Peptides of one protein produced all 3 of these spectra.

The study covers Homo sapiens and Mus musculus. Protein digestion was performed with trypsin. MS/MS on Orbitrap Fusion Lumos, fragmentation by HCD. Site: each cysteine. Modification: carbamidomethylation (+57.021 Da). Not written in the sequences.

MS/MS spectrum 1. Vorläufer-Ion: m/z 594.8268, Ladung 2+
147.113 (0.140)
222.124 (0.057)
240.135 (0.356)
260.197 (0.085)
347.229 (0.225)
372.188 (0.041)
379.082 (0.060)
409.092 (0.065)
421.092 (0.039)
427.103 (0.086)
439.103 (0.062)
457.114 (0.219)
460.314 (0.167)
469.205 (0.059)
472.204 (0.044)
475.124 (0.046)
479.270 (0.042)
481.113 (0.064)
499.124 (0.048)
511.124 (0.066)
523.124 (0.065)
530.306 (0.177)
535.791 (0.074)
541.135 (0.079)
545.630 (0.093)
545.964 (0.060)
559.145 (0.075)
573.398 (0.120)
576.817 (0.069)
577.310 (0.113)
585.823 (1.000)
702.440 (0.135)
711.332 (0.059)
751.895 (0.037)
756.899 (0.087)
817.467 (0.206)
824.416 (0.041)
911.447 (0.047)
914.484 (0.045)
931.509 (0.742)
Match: EKNDEILSLK [confident]
Annotation:
m/z 147.113: y1
m/z 260.197: y2
m/z 347.229: y3
m/z 460.314: y4
m/z 573.398: y5
m/z 702.440: y6
m/z 817.467: y7
m/z 931.509: y8
m/z 530.306: y9 2+
m/z 372.188: b3
m/z 914.484: y8-NH3
m/z 240.135: b2-H2O
m/z 469.205: b4-H2O
m/z 711.332: b6-H2O
m/z 824.416: b7-H2O
m/z 911.447: b8-H2O
m/z 585.823: prec-H2O 2+
m/z 472.204: int NDEI

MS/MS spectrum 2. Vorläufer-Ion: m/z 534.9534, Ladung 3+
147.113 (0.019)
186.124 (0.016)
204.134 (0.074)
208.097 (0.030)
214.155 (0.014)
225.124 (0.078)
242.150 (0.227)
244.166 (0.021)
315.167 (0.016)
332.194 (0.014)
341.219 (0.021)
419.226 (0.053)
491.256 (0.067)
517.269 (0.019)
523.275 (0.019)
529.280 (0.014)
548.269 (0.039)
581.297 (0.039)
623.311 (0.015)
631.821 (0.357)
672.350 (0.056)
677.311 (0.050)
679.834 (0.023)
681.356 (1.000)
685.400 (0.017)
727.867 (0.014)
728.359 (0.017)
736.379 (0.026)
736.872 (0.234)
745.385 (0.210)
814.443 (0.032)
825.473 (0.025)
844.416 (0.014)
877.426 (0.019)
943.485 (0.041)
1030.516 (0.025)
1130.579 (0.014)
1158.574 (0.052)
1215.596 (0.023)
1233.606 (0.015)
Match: LQVTQRSLEESQGK [confident]
Annotation:
m/z 147.113: y1
m/z 204.134: y2
m/z 332.194: y3
m/z 419.226: y4
m/z 548.269: y5
m/z 677.311: y6
m/z 877.426: y8
m/z 517.269: y9 2+
m/z 581.297: y10 2+
m/z 631.821: y11 2+
m/z 681.356: y12 2+
m/z 745.385: y13 2+
m/z 242.150: b2
m/z 341.219: b3
m/z 186.124: y2-H2O
m/z 315.167: y3-NH3
m/z 623.311: y11-NH3 2+
m/z 672.350: y12-H2O 2+
m/z 736.379: y13-H2O 2+
m/z 736.872: y13-NH3 2+
m/z 225.124: b2-NH3
m/z 214.155: a2
m/z 529.280: prec-NH3 3+

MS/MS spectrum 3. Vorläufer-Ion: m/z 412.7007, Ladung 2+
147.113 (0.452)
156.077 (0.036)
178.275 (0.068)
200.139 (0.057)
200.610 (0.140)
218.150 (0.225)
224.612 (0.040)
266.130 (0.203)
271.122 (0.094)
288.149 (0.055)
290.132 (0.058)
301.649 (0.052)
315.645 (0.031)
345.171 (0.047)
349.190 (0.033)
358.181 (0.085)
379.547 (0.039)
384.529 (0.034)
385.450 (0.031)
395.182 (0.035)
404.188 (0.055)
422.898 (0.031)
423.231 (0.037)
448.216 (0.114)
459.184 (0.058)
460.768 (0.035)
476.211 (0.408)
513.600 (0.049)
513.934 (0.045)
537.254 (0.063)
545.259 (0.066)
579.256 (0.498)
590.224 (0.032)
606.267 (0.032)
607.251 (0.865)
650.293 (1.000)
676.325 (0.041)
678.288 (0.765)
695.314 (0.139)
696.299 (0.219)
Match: MRGMMAK [confident]
Annotation:
m/z 147.113: y1
m/z 218.150: y2
m/z 349.190: y3
m/z 537.254: y5
m/z 288.149: b2
m/z 345.171: b3
m/z 476.211: b4
m/z 607.251: b5
m/z 678.288: b6
m/z 200.139: y2-H2O
m/z 676.325: y6-NH3
m/z 271.122: b2-NH3
m/z 459.184: b4-NH3
m/z 590.224: b5-NH3
m/z 448.216: a4
m/z 579.256: a5
m/z 650.293: a6
m/z 404.188: prec-NH3 2+

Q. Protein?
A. Hyaluronan mediated motility receptor (HMMR, O75330, Homo sapiens).

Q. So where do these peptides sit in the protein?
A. MRGMMAK (181-187), LQVTQRSLEESQGK (195-208), EKNDEILSLK (263-272).

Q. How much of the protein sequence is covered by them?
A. Covered residues: 31/724 (4%).